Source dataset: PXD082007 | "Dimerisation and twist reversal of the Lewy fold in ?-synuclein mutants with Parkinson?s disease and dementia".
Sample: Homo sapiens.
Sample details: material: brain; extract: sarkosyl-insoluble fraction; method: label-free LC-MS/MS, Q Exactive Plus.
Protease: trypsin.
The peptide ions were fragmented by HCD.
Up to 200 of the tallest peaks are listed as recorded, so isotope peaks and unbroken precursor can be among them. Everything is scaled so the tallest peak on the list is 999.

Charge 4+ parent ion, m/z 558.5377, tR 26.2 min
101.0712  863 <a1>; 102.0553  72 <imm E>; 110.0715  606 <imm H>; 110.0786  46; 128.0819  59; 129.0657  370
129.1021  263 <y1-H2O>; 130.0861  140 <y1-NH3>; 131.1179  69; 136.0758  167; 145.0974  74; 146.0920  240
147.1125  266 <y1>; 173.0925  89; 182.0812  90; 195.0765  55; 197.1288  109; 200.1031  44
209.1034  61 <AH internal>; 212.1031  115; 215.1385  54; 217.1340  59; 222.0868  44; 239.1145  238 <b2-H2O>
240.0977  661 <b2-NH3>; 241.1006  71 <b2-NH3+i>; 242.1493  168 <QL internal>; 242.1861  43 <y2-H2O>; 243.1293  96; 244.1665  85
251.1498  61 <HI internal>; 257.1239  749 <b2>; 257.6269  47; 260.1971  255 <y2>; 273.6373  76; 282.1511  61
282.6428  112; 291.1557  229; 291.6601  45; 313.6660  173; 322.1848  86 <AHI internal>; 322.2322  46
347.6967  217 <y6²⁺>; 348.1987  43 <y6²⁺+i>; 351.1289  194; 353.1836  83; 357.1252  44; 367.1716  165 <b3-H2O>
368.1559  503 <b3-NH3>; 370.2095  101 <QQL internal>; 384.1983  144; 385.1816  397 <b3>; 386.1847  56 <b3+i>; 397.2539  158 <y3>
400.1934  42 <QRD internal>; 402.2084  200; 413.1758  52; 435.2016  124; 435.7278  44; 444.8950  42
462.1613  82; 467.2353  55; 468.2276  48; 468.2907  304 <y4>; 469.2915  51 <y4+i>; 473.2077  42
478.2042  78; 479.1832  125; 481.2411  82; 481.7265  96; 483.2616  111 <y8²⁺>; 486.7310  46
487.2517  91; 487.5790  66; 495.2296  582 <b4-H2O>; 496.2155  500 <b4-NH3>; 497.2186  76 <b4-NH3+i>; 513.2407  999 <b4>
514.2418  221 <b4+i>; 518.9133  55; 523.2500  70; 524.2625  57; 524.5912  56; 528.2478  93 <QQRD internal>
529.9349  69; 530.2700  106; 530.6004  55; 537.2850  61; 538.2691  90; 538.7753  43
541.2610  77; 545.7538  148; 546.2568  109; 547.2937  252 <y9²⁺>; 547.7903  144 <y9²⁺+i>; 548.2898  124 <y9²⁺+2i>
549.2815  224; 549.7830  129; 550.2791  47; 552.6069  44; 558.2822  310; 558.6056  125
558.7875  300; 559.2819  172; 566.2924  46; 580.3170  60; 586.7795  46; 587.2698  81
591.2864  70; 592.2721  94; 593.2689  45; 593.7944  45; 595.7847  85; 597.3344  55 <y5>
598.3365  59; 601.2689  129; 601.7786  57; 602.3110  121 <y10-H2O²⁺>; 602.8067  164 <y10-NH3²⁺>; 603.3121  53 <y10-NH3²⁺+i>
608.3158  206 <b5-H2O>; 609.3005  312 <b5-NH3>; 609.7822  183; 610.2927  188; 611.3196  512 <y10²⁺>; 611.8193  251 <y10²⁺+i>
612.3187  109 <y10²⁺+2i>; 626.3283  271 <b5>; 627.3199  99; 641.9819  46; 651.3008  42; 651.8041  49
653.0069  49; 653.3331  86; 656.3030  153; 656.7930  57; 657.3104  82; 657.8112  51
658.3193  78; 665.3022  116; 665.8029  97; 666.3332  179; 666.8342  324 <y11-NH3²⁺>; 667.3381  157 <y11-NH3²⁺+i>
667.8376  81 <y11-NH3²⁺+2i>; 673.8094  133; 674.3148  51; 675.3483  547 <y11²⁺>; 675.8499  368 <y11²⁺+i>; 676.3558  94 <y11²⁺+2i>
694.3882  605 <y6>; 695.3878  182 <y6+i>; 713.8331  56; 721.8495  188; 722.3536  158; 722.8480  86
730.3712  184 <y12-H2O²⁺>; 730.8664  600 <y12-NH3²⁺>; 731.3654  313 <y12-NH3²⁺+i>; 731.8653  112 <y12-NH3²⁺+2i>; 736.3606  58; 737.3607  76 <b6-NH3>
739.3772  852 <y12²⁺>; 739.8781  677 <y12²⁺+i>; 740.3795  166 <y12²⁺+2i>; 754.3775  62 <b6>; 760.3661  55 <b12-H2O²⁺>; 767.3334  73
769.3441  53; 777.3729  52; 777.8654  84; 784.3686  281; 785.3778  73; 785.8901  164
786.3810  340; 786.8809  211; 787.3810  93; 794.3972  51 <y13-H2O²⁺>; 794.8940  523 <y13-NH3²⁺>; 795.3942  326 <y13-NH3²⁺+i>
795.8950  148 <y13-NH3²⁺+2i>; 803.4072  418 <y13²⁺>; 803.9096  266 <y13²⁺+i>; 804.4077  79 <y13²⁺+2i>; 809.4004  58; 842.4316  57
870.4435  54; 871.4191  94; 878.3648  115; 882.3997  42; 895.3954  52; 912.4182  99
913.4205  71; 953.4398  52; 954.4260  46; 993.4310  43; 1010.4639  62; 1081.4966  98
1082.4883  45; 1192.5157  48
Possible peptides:
  QQQQLQQQQQRDPEAHIK: 0.99
Mods: none
Formula: C92H151N33O32
Calculated mass: 2230.1203 Da
Precursor error: +0.6 ppm
Bonds covered: 15 of 17
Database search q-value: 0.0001
Source protein: Misshapen-like kinase 1 (MINK1, Q8N4C8)
Protein positions: 371-388
Taxon: Homo sapiens
Measured neutral mass: 2230.122 Da
Order not shown by the fragments: R11-D12